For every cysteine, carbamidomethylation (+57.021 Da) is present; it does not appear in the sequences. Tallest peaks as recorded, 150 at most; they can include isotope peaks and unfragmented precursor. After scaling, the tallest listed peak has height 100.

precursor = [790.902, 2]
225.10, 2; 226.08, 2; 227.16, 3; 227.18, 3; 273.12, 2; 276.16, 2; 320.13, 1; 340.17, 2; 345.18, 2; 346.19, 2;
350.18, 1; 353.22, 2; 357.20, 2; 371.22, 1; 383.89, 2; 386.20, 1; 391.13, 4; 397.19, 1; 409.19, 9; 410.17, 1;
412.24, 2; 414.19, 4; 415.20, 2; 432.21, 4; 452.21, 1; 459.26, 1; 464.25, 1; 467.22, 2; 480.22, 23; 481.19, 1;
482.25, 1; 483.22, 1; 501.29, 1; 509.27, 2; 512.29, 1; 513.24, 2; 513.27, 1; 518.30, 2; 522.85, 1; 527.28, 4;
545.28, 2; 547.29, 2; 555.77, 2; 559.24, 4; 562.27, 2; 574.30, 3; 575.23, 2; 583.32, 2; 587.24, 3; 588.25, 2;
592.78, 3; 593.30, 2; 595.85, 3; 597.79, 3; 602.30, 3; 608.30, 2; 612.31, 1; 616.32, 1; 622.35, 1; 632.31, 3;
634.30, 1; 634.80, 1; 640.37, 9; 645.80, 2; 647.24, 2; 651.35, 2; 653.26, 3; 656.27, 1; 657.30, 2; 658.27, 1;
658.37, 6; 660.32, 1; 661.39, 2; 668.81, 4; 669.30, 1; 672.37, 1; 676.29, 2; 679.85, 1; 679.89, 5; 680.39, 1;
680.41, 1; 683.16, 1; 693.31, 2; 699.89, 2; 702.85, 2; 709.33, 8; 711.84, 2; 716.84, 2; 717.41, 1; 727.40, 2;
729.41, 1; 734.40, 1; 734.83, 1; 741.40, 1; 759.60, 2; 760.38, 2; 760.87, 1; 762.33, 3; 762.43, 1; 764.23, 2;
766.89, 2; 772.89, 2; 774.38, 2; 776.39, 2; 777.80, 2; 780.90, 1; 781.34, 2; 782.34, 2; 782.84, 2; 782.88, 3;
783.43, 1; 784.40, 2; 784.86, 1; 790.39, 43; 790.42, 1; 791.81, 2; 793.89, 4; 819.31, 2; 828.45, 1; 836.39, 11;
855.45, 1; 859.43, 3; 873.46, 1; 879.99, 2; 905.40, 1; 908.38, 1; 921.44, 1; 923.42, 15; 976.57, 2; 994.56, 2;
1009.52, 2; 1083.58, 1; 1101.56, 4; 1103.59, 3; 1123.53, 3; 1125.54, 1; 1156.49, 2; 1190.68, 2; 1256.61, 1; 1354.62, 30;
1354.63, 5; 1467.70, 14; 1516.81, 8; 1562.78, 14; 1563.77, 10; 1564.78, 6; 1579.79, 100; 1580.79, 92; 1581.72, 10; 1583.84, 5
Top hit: ILSGSSLSQDIASM(ox)R
Estimated confidence: confident
Molecular formula: C64H113N19O25S; Bond coverage: 12 of 14; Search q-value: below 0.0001; Source protein: Uncharacterized protein (Amuc_1717, B2UMH9); Location: 359-373; Observed mass: 1579.789 Da
Marked peaks:
mz,ion
227.18,b2
345.18,LSGS internal
353.22,b4-H2O
371.22,b4
409.19,y3
480.22,y4
527.28,b6-H2O
545.28,b6
562.27,y10²⁺
593.30,y5
602.30,y12-CH4SO²⁺
634.30,y12²⁺
634.80,y12²⁺ iso1
640.37,b7-H2O
658.37,b7
668.81,y13-H2O²⁺
669.30,y13-NH3²⁺
727.40,b8-H2O
836.39,y7
855.45,b9-H2O
859.43,y8-CH4SO
873.46,b9
905.40,y8-H2O
923.42,y8
1083.58,b11-H2O
1101.56,b11
1123.53,y10
1354.63,y13
1467.70,y14
1580.79,precursor

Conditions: Sample species: Akkermansia muciniphila ATCC BAA-835. Conditions of this sample: strain: ATCC BAA-835; treatment: monoculture; medium: BHI base medium; material: cell pellet; time: 24 h. Protease: trypsin. Instrument = timsTOF Pro.